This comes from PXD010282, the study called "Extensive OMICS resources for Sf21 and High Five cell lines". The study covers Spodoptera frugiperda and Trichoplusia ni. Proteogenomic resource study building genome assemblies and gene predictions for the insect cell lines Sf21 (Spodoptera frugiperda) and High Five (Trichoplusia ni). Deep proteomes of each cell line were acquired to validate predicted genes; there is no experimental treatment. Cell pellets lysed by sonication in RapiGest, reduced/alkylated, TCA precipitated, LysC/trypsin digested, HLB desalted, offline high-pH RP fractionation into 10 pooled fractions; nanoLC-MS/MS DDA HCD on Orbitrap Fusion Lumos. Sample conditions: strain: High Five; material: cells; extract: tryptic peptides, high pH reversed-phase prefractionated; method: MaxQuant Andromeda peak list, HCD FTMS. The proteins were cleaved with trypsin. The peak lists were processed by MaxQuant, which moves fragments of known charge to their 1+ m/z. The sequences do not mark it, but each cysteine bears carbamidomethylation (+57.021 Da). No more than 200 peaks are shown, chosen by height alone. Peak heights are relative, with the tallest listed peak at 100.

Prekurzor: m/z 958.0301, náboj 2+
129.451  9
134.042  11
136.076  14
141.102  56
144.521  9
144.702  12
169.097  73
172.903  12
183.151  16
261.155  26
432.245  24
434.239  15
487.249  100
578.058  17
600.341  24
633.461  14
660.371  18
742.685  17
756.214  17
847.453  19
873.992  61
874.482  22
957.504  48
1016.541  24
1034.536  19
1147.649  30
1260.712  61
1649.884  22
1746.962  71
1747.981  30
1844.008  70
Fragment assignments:
141.10  a2
169.10  b2
261.16  y2
487.25  y4
600.34  y5
873.99  y17++
1649.88  y16
1746.96  y17
1844.01  y18
Leading candidate: APPPGPTLSEIAAILPENK
How sure: very likely
Runners-up: none close
Mods: none | Molecular formula: C87H143N21O27 | Calculated monoisotopic mass: 1914.0462 Da | Explained intensity: 52% | Bonds covered: 6 of 18 | Protein match: U5 small nuclear ribonucleoprotein 200 kDa helicase (LOC113499178, A0A7E5W540) | Residues: 294-312 | Protein's organism: Trichoplusia ni | Neutral mass: 1914.046 Da